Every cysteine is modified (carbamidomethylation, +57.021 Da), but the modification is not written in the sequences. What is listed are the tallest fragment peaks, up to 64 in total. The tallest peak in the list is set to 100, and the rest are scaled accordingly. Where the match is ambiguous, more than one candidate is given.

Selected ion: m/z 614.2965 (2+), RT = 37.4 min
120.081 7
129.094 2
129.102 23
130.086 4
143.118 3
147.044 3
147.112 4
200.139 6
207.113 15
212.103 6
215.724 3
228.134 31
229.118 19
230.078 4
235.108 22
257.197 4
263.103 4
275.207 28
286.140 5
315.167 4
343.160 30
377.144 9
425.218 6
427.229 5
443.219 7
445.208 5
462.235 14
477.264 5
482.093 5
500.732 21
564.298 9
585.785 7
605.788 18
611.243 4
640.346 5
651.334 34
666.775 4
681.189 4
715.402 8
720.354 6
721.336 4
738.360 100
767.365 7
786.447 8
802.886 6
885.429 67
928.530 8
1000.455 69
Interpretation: GGIDFSSSSDKK (99%)
Modified residues: none; Molecular formula: C51H82N14O21; Calculated monoisotopic mass: 1226.5779 Da; Mass error: +0.4 ppm; Intensity explained: 82%; Taxon: Homo sapiens; Measured neutral mass: 1226.578 Da
Marked peaks: {"imm F": 120.081, "y1-H2O": 129.102, "y1-NH3": 130.086, "y1": 147.112, "a3": 200.139, "internal FS-CO": 207.113, "b3": 228.134, "internal ID": 229.118, "internal FS": 235.108, "y2-H2O": 257.197, "internal DF": 263.103, "y2": 275.207, "internal GID": 286.140, "a4": 315.167, "b4": 343.160, "y8++": 443.219, "y4": 477.264, "y9++": 500.732, "y5": 564.298, "y11++": 585.785, "parent-NH3++": 605.788, "y6": 651.334, "y7-H2O": 720.354, "y7-NH3": 721.336, "y7": 738.360, "y8": 885.429, "y9": 1000.455}

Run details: The biological source of the sample is Homo sapiens. The peptide ions were fragmented by HCD.